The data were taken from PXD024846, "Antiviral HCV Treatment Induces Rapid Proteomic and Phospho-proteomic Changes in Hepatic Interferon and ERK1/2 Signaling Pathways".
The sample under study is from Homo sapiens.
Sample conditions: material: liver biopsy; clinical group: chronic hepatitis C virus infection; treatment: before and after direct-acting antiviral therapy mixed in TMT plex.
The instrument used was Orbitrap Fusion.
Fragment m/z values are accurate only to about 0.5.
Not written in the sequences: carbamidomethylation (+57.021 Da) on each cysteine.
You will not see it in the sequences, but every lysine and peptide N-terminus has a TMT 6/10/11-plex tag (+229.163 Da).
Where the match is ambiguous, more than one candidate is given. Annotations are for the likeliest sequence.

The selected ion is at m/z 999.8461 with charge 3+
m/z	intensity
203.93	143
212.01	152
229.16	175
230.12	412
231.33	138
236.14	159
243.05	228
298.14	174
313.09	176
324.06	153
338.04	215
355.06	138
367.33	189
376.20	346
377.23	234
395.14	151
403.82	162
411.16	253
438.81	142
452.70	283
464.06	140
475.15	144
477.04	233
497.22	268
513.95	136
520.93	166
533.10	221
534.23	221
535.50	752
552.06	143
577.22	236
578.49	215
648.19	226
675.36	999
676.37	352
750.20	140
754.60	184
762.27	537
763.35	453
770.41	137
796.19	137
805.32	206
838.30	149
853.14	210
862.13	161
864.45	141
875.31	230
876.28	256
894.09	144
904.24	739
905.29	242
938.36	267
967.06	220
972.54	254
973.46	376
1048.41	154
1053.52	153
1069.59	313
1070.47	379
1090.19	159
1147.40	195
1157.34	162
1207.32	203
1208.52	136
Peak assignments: 376.20 is y1, 411.16 is b1, 497.22 is b3-H3PO4, 535.50 is y8^2, 577.22 is b3-H2O, 675.36 is y4, 676.37 is y4 M+1, 762.27 is y5, 805.32 is b5, 972.54 is y7, 1069.59 is y8
Suggested sequence: T[Phospho]PSPLVLEGTIEQSS[Phospho]PPLSPTTK
How sure: possible
Other contenders: T[Phospho]PSPLVLEGTIEQS[Phospho]SPPLSPTTK (unlikely); T[Phospho]PSPLVLEGT[Phospho]IEQSSPPLSPTTK (unlikely)
Protein match: Lymphocyte-specific protein 1 (LSP1, P33241)
Location: 175-197